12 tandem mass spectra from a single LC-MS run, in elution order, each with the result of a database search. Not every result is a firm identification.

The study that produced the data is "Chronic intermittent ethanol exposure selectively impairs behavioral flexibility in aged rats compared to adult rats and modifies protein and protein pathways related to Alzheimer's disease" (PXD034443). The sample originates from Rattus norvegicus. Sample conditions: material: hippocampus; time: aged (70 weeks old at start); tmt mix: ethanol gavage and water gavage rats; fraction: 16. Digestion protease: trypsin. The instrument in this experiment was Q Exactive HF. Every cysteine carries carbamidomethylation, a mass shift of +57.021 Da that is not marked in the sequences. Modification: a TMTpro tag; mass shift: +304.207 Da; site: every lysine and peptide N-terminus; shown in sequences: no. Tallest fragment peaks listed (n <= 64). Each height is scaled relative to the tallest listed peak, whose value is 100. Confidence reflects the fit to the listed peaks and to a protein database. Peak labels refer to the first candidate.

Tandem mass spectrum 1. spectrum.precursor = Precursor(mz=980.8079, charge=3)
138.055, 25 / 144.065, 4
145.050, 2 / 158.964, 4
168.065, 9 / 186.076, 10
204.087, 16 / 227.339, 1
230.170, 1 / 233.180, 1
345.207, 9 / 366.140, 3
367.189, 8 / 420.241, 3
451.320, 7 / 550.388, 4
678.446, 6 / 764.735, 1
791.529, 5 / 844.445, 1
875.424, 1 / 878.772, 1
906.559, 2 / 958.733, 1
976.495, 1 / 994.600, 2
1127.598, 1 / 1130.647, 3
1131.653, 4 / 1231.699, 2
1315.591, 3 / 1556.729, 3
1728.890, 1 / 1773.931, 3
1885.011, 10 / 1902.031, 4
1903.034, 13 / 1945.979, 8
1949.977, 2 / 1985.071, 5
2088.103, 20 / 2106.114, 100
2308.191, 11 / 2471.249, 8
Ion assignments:
ion	m/z
y1	451.320
y2	550.388
y3	678.446
y4	791.529
y5	906.559
y7	1130.647
y8	1231.699
b1	420.241
ox HexNAc fragment	138.055
ox HexNAc fragment	144.065
ox HexNAc-2H2O	168.065
ox HexNAc-H2O	186.076
ox HexNAc	204.087
ox HexHexNAc	366.140
Y0	1902.031
Y2	2308.191
y7 iso1	1131.653
Interpretation: DNHTHSDIQVK, glycosylated (about 1038 Da of glycan, composition uncertain)
Match confidence: 90%

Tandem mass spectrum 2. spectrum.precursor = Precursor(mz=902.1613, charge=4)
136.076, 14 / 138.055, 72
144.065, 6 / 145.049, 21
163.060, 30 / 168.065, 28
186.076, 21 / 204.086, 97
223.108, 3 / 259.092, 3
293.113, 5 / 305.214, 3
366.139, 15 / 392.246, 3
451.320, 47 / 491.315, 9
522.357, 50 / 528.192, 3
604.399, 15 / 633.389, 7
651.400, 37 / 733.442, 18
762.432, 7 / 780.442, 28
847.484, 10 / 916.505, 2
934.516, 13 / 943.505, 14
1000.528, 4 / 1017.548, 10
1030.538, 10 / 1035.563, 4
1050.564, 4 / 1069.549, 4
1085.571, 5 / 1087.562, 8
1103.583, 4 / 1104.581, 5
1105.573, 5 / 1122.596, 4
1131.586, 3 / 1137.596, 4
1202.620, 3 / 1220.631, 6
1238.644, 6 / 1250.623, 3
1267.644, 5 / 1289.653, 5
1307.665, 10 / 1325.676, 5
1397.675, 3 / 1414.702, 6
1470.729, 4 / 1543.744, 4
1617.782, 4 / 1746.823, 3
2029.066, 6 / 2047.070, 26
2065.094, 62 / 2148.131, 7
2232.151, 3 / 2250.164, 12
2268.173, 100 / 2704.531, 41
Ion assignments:
ion	m/z
y1	451.320
y2	522.357
y3	651.400
y4	780.442
y5	943.505
y6	1030.538
y7	1131.586
b1	392.246
b2	491.315
b3	604.399
b4	733.442
b5	847.484
b6	934.516
b7	1035.563
b8	1122.596
b10	1414.702
b11	1543.744
y3-H2O	633.389
y4-H2O	762.432
b6-H2O	916.505
b7-H2O	1017.548
b8-H2O	1104.581
b8-NH3	1105.573
b9-H2O	1267.644
b10-NH3	1397.675
ox HexNAc fragment	138.055
ox HexNAc fragment	144.065
ox HexNAc-2H2O	168.065
ox HexNAc-H2O	186.076
ox HexNAc	204.086
ox HexHexNAc	366.139
ox Hex2HexNAc	528.192
Y0	2065.094
Y1	2268.173
internal EE	259.092
internal YE	293.113
imm. Y	136.076
whole tag	305.214
Interpretation: SVLEN[Glycan:HexNAc2Hex7]STSYEEAK
Match confidence: 90%
Species: Rattus norvegicus

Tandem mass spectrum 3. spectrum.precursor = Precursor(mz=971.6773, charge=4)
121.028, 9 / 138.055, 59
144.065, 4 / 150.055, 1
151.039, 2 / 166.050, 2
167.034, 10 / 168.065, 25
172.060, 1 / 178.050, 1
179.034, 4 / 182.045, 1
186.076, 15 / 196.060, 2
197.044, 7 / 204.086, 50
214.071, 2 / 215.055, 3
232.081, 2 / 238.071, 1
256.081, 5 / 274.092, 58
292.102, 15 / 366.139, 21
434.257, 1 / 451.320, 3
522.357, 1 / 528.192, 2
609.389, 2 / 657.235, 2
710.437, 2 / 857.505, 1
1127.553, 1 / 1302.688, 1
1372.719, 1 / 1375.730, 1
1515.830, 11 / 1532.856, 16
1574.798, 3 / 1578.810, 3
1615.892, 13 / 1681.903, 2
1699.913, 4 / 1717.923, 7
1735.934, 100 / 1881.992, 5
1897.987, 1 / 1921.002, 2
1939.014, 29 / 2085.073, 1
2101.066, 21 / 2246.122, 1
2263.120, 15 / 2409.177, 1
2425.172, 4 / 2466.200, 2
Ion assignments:
ion	m/z
y1	451.320
y2	522.357
y3	609.389
y4	710.437
y5	857.505
b1	434.257
ox HexNAc fragment	138.055
ox HexNAc fragment	144.065
ox HexNAc-2H2O	168.065
ox HexNAc-H2O	186.076
ox HexNAc	204.086
ox NeuAc-H2O	274.092
ox NeuAc	292.102
ox HexHexNAc	366.139
ox Hex2HexNAc	528.192
ox HexHexNAcNeuAc	657.235
Y0	1532.856
Y1	1735.934
Y1+Fuc	1881.992
Y2	1939.014
Y2+Fuc	2085.073
Y3	2101.066
Y4	2263.120
Y5	2425.172
Interpretation: EQN[Glycan:HexNAc4Hex5Fuc1NeuAc2]FTSAK
Match confidence: 90%
Species: Rattus norvegicus

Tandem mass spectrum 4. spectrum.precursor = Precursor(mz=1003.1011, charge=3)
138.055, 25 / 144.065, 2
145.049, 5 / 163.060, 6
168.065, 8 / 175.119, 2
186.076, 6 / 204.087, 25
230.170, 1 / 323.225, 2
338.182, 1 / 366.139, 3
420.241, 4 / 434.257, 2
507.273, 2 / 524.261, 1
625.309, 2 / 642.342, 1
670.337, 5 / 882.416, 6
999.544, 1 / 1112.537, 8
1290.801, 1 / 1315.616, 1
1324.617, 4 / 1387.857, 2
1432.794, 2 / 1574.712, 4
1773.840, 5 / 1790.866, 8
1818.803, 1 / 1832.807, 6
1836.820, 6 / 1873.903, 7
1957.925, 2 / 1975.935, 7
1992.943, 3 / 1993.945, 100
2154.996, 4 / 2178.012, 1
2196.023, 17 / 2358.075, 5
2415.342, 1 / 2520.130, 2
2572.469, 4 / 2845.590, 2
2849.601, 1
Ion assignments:
ion	m/z
y1	175.119
y2	338.182
y3	524.261
y4	625.309
b1	420.241
b2	507.273
b3	670.337
b5	882.416
a3	642.342
ox HexNAc fragment	138.055
ox HexNAc fragment	144.065
ox HexNAc-2H2O	168.065
ox HexNAc-H2O	186.076
ox HexNAc	204.087
ox HexHexNAc	366.139
Y0	1790.866
Y1	1993.945
Interpretation: DSYPDGN[Glycan:HexNAc2Hex5]ITWYR
Match confidence: 90%
Species: Rattus norvegicus

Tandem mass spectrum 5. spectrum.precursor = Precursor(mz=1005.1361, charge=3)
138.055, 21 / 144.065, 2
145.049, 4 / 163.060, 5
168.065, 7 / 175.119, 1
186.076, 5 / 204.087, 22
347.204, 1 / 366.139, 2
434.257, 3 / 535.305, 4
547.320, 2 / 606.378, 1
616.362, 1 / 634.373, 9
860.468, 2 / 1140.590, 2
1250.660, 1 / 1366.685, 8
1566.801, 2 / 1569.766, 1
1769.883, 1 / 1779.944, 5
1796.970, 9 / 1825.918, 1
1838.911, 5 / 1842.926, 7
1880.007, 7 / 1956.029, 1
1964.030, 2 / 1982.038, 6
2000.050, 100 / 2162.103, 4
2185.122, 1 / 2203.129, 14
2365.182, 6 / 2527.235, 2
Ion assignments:
ion	m/z
y1	175.119
y3	347.204
y5	547.320
b1	434.257
b2	535.305
b3	634.373
b5	860.468
b8	1250.660
b3-H2O	616.362
a3	606.378
ox HexNAc fragment	138.055
ox HexNAc fragment	144.065
ox HexNAc-2H2O	168.065
ox HexNAc-H2O	186.076
ox HexNAc	204.087
ox HexHexNAc	366.139
Y0	1796.970
Y1	2000.050
Y2	2203.129
Y3	2365.182
Y4	2527.235
Interpretation: ETVPEYN[Glycan:HexNAc2Hex5]LSITAR
Match confidence: 90%
Species: Rattus norvegicus

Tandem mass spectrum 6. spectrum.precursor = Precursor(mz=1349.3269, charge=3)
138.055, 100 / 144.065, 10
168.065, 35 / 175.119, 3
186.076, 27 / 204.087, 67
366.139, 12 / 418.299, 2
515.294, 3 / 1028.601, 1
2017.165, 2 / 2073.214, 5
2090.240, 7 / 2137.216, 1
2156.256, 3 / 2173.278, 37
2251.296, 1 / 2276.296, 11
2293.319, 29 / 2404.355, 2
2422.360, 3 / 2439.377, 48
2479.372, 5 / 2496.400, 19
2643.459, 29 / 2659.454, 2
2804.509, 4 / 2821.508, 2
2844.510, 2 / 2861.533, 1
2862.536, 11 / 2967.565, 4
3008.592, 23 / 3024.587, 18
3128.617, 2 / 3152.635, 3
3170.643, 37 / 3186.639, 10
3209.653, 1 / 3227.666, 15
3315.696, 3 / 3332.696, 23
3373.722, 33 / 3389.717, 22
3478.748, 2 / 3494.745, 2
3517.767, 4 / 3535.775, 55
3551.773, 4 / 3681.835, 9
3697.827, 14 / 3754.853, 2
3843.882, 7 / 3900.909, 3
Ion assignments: nothing assigned
Interpretation: no confident match

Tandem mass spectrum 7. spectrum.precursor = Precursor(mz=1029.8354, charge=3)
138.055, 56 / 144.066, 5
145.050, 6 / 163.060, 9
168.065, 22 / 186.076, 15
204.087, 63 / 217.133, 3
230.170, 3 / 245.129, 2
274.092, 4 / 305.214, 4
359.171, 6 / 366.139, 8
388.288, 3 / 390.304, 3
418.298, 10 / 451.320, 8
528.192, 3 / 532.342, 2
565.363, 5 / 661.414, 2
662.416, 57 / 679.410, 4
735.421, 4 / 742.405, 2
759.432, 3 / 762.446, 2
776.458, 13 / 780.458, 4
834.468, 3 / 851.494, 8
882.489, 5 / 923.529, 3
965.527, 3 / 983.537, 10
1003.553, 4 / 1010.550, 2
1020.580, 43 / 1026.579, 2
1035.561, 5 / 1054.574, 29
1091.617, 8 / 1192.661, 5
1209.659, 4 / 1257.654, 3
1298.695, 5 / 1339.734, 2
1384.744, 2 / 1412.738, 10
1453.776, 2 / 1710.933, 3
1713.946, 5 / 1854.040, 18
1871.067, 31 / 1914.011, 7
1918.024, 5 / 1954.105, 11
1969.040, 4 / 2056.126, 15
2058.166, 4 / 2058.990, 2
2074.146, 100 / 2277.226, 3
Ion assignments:
ion	m/z
y1	451.320
y2	565.363
y3	662.416
y4	776.458
y5	923.529
y6	1020.580
y7	1091.617
y8	1192.661
y9	1339.734
y10	1453.776
b1	418.298
b2	532.342
b3	679.410
b4	780.458
b5	851.494
b8	1209.659
y4-NH3	759.432
y6-NH3	1003.553
b4-H2O	762.446
b5-NH3	834.468
a1	390.304
ox HexNAc fragment	138.055
ox HexNAc fragment	144.066
ox HexNAc-2H2O	168.065
ox HexNAc-H2O	186.076
ox HexNAc	204.087
ox HexHexNAc	366.139
ox Hex2HexNAc	528.192
Y0	1871.067
Y1	2074.146
Y2	2277.226
internal PF-CO	217.133
internal PF	245.129
internal PFN	359.171
whole tag	305.214
Interpretation: IN[Glycan:HexNAc2Hex5]FTAPFNPNK
Match confidence: 90%
Species: Rattus norvegicus

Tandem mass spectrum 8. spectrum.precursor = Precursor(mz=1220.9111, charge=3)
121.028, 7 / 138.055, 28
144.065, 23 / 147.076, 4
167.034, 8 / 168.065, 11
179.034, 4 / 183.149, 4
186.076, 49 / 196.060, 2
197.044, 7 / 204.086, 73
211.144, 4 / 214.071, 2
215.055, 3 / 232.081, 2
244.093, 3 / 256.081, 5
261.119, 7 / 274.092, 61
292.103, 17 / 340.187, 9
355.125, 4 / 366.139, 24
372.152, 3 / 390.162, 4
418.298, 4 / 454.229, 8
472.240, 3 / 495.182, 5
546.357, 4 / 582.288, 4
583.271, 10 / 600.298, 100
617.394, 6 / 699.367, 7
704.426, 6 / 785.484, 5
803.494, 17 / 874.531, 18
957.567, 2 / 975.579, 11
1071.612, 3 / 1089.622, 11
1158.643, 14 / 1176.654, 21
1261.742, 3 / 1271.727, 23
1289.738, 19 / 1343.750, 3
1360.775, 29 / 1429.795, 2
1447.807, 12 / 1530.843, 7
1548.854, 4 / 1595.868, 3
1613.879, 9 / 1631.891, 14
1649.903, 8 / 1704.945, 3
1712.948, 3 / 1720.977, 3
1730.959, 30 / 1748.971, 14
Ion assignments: nothing assigned
Interpretation: unknown

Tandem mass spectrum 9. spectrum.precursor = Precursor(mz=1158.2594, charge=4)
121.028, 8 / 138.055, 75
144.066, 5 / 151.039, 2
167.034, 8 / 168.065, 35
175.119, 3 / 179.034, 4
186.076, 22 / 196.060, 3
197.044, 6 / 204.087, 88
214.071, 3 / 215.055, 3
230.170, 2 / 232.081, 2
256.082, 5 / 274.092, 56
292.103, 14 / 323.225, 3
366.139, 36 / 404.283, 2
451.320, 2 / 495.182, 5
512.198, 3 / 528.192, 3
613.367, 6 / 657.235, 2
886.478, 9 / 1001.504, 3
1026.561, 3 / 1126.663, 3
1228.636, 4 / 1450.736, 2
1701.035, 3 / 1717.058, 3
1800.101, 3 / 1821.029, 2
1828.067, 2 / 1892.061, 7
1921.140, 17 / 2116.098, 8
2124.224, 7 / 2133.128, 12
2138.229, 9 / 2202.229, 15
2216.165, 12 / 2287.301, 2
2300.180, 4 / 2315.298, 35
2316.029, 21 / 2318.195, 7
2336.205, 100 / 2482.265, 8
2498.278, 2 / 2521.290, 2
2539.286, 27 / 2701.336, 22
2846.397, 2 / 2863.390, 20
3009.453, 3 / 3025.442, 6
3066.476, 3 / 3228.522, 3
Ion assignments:
ion	m/z
y1	175.119
y5	613.367
y7	886.478
y8	1001.504
y10	1228.636
ox HexNAc fragment	138.055
ox HexNAc fragment	144.066
ox HexNAc-2H2O	168.065
ox HexNAc-H2O	186.076
ox HexNAc	204.087
ox HexHexNAc	366.139
ox HexHexNAcFuc	512.198
ox Hex2HexNAc	528.192
Y0	2133.128
Y1	2336.205
Y1+Fuc	2482.265
Y2	2539.286
Y3	2701.336
Y4	2863.390
Y5	3025.442
Interpretation: SGGNATLQVDSWPVIER carrying about 2497 Da of N-glycan of unsettled composition
Match confidence: 90%

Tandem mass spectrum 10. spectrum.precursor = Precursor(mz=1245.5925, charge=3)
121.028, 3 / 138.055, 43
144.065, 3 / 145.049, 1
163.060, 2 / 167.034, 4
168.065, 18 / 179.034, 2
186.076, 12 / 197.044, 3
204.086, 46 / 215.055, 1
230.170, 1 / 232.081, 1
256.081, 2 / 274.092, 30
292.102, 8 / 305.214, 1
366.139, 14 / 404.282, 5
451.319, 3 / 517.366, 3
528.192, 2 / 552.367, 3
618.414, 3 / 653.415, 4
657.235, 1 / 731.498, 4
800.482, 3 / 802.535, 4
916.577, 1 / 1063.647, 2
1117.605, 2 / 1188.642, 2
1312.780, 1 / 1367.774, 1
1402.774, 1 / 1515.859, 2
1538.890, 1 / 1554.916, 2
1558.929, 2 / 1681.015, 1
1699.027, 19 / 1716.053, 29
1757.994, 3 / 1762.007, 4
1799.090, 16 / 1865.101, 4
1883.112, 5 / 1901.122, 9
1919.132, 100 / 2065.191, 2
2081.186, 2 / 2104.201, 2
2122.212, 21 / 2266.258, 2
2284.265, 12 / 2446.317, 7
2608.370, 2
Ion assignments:
ion	m/z
y1	451.319
y2	552.367
y3	653.415
y4	800.482
y9	1312.780
b1	404.282
b2	517.366
b3	618.414
b4	731.498
b5	802.535
b6	916.577
b7	1063.647
ox HexNAc fragment	138.055
ox HexNAc fragment	144.065
ox HexNAc-2H2O	168.065
ox HexNAc-H2O	186.076
ox HexNAc	204.086
ox NeuAc-H2O	274.092
ox NeuAc	292.102
ox HexHexNAc	366.139
ox Hex2HexNAc	528.192
ox HexHexNAcNeuAc	657.235
Y0	1716.053
Y1	1919.132
Y1+Fuc	2065.191
Y2	2122.212
Y3	2284.265
Y4	2446.317
Y5	2608.370
whole tag	305.214
Interpretation: VLTLAN[Glycan:HexNAc3Hex6Fuc1NeuAc1]FTTK
Match confidence: 90%
Species: Rattus norvegicus

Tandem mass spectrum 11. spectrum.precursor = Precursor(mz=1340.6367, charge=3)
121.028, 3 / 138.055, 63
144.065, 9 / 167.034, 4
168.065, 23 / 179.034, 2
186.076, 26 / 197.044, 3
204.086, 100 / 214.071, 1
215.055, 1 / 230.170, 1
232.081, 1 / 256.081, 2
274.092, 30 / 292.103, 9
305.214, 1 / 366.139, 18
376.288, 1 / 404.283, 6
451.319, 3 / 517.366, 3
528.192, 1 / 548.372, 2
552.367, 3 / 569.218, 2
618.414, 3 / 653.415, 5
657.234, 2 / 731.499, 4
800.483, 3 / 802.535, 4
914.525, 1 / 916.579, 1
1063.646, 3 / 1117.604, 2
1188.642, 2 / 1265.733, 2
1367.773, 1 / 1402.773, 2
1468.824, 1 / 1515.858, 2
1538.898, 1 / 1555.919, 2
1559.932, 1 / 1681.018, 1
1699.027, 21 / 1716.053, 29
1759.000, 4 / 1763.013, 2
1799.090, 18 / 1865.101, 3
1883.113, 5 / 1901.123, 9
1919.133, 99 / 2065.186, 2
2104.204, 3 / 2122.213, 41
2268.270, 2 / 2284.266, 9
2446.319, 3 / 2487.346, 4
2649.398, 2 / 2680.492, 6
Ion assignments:
ion	m/z
y1	451.319
y2	552.367
y3	653.415
y4	800.483
y5	914.525
b1	404.283
b2	517.366
b3	618.414
b4	731.499
b5	802.535
b6	916.579
b7	1063.646
b9	1265.733
a1	376.288
ox HexNAc fragment	138.055
ox HexNAc fragment	144.065
ox HexNAc-2H2O	168.065
ox HexNAc-H2O	186.076
ox HexNAc	204.086
ox NeuAc-H2O	274.092
ox NeuAc	292.103
ox HexHexNAc	366.139
ox Hex2HexNAc	528.192
ox HexHexNAcNeuAc	657.234
Y0	1716.053
Y1	1919.133
Y1+Fuc	2065.186
Y2	2122.213
Y2+Fuc	2268.270
Y3	2284.266
Y4	2446.319
whole tag	305.214
Interpretation: VLTLAN[Glycan:HexNAc6Hex4Fuc1NeuAc1]FTTK
Match confidence: 90%
Species: Rattus norvegicus

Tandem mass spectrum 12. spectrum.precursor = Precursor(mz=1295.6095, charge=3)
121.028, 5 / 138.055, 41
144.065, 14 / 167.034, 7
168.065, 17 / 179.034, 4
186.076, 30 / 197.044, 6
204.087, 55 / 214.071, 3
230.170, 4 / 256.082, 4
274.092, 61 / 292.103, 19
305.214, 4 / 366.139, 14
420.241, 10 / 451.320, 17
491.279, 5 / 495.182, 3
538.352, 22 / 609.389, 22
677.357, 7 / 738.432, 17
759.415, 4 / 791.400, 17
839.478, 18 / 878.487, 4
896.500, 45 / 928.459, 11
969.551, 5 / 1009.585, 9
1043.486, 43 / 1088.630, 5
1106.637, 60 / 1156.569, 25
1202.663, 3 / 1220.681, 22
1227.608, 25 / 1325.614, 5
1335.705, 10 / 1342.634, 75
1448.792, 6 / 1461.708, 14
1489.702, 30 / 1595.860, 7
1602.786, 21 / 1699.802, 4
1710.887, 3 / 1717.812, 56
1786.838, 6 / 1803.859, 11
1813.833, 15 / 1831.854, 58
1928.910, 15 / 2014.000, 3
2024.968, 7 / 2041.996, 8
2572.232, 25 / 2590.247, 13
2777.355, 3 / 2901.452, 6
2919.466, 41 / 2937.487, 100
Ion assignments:
ion	m/z
y1	451.320
y2	538.352
y3	609.389
y4	738.432
y5	839.478
y6	896.500
y7	1009.585
y8	1106.637
y9	1220.681
y10	1335.705
y11	1448.792
y12	1595.860
y13	1710.887
b1	420.241
b2	491.279
b3	677.357
b4	791.400
b5	928.459
b6	1043.486
b7	1156.569
b8	1227.608
b9	1342.634
b10	1489.702
b11	1602.786
b12	1717.812
b13	1831.854
b14	1928.910
b15	2041.996
y6-H2O	878.487
y8-H2O	1088.630
y9-H2O	1202.663
b9-NH3	1325.614
b12-H2O	1699.802
b13-H2O	1813.833
b15-NH3	2024.968
a10	1461.708
a13	1803.859
a15	2014.000
ox HexNAc fragment	138.055
ox HexNAc fragment	144.065
ox HexNAc-2H2O	168.065
ox HexNAc-H2O	186.076
ox HexNAc	204.087
ox NeuAc-H2O	274.092
ox NeuAc	292.103
ox HexHexNAc	366.139
Y0	2937.487
whole tag	305.214
Interpretation: DAWNHDLADFLDNPLGTEASK plus O-linked sugar of composition HexNAc1Hex1NeuAc2 (+947.323 Da), site not determined
Match confidence: 90%